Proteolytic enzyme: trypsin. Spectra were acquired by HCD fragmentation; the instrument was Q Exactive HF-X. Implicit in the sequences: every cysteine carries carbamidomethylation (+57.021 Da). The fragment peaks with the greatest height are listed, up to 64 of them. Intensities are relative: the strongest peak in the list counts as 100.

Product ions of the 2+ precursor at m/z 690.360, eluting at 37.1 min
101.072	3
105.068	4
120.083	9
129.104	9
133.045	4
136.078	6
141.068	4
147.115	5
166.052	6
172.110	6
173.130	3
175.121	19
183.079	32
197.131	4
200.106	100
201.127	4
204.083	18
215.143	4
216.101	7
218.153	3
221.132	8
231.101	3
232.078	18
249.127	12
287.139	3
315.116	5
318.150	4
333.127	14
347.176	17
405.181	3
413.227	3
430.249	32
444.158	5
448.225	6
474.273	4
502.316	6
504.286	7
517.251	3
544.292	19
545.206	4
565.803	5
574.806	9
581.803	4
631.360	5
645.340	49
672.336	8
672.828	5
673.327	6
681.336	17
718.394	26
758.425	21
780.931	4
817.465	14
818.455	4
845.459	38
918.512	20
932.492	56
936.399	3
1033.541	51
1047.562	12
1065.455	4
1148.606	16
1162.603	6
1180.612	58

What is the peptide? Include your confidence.
1) AQFTSSITNPSAR 0.99

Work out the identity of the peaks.
y1 175.121, y4 430.249, y5 544.292, y6 645.340, y7 758.425, y8 845.459, y9 932.492, y10 1033.541, y11 1180.612, b2 200.106, b3 347.176, b4 448.225, y11-18 1162.603, y11-18^2+ 581.803, b2-17 183.079, b5-18 517.251, a2 172.110, internal-SI-28 173.130, internal-IT-18 197.131, internal-SI 201.127, internal-IT 215.143, internal-TN 216.101, internal-FT-28 221.132, internal-FT 249.127, Q immonium 101.072, F immonium 120.083